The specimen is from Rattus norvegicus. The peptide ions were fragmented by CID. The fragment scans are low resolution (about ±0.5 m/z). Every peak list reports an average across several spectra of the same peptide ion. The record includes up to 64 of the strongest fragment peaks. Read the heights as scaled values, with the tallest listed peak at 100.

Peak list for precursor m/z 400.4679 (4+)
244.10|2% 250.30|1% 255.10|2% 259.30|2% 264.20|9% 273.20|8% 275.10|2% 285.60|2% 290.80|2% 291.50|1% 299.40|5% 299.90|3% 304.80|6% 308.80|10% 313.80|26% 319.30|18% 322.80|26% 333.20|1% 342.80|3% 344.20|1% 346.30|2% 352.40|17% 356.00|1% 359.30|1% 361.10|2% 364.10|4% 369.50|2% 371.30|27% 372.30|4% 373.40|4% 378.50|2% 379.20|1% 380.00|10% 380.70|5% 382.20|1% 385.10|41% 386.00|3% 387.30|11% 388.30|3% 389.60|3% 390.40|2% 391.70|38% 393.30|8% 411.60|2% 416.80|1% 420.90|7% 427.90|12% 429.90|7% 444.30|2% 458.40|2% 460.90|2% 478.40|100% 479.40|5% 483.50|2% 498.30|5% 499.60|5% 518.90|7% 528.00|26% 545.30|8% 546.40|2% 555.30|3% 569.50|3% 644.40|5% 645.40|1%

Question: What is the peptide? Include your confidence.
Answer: GRETTVTLGVHDVSK (secure)

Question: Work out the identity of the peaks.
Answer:
371.30 → y7(2+)
427.90 → y8(2+)
478.40 → y9(2+)
319.30 → y9(3+)
528.00 → y10(2+)
352.40 → y10(3+)
444.30 → b4
545.30 → b5
644.40 → b6
322.80 → b6(2+)
546.40 → b5 isotope
645.40 → b6 isotope

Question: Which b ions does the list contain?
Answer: b4, b5 and b6.

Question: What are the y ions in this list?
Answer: y7, y8, y9 and y10.